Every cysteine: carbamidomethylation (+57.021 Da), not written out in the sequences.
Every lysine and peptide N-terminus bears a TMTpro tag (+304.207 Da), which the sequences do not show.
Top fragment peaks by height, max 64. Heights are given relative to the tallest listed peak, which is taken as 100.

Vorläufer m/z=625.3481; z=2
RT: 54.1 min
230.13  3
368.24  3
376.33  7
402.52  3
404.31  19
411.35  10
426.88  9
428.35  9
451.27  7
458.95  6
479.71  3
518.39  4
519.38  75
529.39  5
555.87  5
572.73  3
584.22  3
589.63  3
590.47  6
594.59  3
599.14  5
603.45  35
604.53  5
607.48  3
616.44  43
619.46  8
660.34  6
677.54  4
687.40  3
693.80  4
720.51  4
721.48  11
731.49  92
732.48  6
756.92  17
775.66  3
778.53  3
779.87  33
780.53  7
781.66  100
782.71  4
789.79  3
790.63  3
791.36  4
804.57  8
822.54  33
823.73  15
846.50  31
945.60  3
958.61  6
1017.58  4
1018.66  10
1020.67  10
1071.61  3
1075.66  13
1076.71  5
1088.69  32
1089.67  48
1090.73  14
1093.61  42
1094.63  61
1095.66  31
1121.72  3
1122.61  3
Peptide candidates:
  VDAMTPVGR (99%)
Precursor error: -0.4 ppm
Share of listed intensity explained: 42%
Cleavages seen: 7 of 8
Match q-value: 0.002
Observed mass: 1248.682 Da
Stretches of unproven order: P6-V7
Assignments:
y4: 428.35
y5 +T: 529.39
y6 +M: 660.34
y7 +A: 731.49
y8 +D: 846.50
b1 +V: 404.31
b2 +D: 519.38
b3 +A: 590.47
b4 +M: 721.48
b5 +T: 822.54
b7 +PV: 1018.66
b8 +G: 1075.66
y4-NH3: 411.35
b5-H2O: 804.57
a1: 376.33
prec-H2O++: 616.44
y7 M+1: 732.48
b5 M+1: 823.73
b8 M+1: 1076.71

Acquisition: The origin of the sample is Streptomyces venezuelae. Conditions of this sample: strain: NRRL B-65442; material: mycelium from agar colonies; time: 5 days; mixed channels: wild type and mtrA deletion, each on MYM agar and R2YE agar; genome: NZ_CP018074.1. enzyme=trypsin. Setup: Orbitrap Eclipse, CID. Low-resolution MS/MS; allow 0.5 m/z on fragment masses.